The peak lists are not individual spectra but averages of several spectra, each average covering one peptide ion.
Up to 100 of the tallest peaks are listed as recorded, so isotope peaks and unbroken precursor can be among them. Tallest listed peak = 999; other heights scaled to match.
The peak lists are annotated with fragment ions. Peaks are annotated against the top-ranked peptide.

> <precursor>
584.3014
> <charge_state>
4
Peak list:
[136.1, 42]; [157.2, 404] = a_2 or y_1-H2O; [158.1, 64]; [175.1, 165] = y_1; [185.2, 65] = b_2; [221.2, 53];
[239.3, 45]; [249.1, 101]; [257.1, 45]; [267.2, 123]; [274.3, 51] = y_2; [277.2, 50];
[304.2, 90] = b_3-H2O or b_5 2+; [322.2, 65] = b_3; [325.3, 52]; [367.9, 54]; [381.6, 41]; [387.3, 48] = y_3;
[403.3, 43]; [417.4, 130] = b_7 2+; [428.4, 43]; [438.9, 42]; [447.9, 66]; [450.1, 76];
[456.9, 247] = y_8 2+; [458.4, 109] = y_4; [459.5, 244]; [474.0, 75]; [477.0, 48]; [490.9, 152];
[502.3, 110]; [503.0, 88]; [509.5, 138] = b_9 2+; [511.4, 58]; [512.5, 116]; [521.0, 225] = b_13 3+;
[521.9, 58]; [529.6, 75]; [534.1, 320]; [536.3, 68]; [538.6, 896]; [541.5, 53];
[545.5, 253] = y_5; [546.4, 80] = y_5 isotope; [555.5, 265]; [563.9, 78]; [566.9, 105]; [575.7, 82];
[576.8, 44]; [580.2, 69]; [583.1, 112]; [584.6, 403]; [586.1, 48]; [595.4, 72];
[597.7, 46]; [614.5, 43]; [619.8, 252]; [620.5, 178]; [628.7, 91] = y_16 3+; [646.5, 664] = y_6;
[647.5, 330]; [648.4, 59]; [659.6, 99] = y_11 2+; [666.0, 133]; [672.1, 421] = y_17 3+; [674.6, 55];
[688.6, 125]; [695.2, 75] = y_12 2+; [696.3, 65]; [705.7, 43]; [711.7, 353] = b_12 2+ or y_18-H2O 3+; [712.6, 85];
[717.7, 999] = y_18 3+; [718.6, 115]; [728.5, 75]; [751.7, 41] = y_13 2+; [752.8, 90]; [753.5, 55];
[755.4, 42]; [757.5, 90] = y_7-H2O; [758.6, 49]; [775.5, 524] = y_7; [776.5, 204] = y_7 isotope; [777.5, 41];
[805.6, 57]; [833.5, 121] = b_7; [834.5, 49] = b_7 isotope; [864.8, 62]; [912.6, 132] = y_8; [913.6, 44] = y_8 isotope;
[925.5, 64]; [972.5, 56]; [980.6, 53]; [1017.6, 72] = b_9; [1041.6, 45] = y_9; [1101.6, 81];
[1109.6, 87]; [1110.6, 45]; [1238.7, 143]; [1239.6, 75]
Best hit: AIHERPELAFQ[+0.9840]EHETSALVR
Confidence: 99%
Modified residues: deamidation on Q11; Theoretical neutral mass: 2333.1764 Da; Matched intensity: 46%; Cleavages seen: 15 of 19; Order not fixed by the main ion series: A1-I2, R5-E7, F10-Q11

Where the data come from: This sample is of Zea mays origin. The data were collected using HCD fragmentation. Expect fragment mass errors of up to 0.5 m/z.